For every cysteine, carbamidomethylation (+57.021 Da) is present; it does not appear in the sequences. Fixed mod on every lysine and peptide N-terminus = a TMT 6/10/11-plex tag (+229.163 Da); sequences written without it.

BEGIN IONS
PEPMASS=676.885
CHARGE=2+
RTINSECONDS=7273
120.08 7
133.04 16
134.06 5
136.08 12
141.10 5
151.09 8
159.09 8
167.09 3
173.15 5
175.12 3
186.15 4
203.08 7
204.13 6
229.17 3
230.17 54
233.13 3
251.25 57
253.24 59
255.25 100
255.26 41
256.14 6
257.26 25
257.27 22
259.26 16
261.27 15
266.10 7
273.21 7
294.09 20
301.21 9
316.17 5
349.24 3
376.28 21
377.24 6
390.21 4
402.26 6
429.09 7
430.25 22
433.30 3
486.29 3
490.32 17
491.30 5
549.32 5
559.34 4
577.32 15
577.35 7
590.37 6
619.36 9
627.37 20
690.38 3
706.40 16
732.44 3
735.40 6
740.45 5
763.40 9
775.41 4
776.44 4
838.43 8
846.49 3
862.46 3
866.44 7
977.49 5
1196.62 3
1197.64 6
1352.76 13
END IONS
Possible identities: {"AEFWVDK": "high"}
Modifications: only the fixed ones
Chemical formula: C59[13C]8H99N11[15N]2O16
Calculated mass: 1351.7542 Da
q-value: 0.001
Taxon: Cyprinodon variegatus
Measured neutral mass: 1351.755 Da
Peak annotations: 120.08: F immonium | 159.09: W immonium | 230.17: whole tag | 273.21: a1 | 301.21: b1 | 376.28: y1 | 402.26: a2 | 430.25: b2 | 491.30: y2 | 549.32: a3 | 577.32: b3 | 590.37: y3 | 735.40: a4 | 763.40: b4 | 776.44: y4 | 862.46: b5 | 977.49: b6 | 1352.76: precursor

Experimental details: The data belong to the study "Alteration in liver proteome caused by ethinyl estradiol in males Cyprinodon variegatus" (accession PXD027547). The sample is from Cyprinodon variegatus. Recorded for this sample: run type: fraction series; material: liver; sex: male; TMT mix: 5 ethinyl estradiol 100 ng/L pools and 5 solvent control (DMSO) pools; time: 7 days exposure. Cleaved with trypsin. The experiment used LTQ Orbitrap Elite as its mass spectrometer.